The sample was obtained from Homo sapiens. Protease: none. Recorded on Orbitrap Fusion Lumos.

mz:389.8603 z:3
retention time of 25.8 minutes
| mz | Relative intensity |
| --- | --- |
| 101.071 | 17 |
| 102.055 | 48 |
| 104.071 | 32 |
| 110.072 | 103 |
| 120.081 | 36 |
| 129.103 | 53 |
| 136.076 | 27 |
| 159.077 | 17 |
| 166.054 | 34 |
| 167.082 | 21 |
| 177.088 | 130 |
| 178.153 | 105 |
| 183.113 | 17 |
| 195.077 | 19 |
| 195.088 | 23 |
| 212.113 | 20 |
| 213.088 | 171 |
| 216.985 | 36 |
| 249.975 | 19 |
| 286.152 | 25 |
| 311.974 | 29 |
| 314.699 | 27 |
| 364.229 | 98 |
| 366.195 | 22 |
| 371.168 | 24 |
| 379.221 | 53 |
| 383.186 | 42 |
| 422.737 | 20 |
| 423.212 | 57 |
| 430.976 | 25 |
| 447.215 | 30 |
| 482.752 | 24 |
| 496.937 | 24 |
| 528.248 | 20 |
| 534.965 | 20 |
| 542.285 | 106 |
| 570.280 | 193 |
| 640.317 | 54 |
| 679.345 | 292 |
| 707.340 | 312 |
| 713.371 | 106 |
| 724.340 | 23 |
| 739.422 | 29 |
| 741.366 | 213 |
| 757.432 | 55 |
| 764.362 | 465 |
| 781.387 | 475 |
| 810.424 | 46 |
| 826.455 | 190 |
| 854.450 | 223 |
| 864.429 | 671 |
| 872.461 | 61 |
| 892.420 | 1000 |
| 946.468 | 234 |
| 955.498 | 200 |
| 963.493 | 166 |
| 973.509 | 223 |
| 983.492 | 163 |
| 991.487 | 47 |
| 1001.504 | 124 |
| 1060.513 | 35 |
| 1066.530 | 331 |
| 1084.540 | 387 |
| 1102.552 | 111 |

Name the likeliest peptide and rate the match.
REHFHGQVSA 99%

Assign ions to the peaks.
101.071 (imm Q), 102.055 (imm E), 110.072 (imm H), 120.081 (imm F), 159.077 (y2-18), 177.088 (y2), 286.152 (b2), 423.212 (b3), 542.285 (a4), 570.280 (b4), 679.345 (a5), 707.340 (b5), 764.362 (b6), 864.429 (a7), 892.420 (b7), 963.493 (a8), 991.487 (b8), 1060.513 (b9-18)